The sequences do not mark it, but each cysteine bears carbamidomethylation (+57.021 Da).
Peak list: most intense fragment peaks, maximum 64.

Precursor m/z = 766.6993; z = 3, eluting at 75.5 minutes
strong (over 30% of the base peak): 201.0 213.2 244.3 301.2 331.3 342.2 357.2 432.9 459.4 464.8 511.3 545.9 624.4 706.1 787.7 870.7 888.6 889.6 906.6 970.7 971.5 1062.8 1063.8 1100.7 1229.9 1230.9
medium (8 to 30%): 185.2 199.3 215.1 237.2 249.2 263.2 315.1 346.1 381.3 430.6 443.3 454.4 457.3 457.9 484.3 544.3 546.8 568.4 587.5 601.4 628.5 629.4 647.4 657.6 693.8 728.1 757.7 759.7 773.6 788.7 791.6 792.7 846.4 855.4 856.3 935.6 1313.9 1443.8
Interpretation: KGDPLLYTPDEVDYM[Oxidation]DVSPK (99%)
Modified residues: oxidation on M15
Monoisotopic mass: 2297.0773 Da
Matched intensity: 39%
Protein: DNA-directed RNA polymerase subunit beta (rpoB, Q9RVV9)
Location: 548-567
Residues whose order the peaks leave open: K1-D3, P4-L5, E11-V12, Y14-D16, P19-K20
Explained peaks: 970.7 is y8, 787.7 is b7, 888.6 is b8, 244.3 is y2, 331.3 is y3, 624.4 is b6, 706.1 is y12++, 1100.7 is b10, 511.3 is b5, 870.7 is b8-H2O, 301.2 is b3, 788.7 is b7 13C, 855.4 is y7, 430.6 is y4, 759.7 is a7, 657.6 is y11++, 1313.9 is y11, 856.3 is y7 13C, 381.3 is b4-NH3, 1443.8 is b13

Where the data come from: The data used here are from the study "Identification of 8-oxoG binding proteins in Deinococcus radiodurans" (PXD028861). Organism: Deinococcus radiodurans R1 = ATCC 13939 = DSM 20539. Recorded for this sample: strain: R1 (ATCC 13939); material: whole-cell lysate; genotype: wild type; treatment: 8-oxoG-modified RNA bait; medium: TGY; time: harvested at OD600 0.8; extract: RNA affinity pull-down eluate. Proteolytic enzyme: trypsin. The fragments were produced by HCD. The fragment scans are low resolution (about ±0.5 m/z).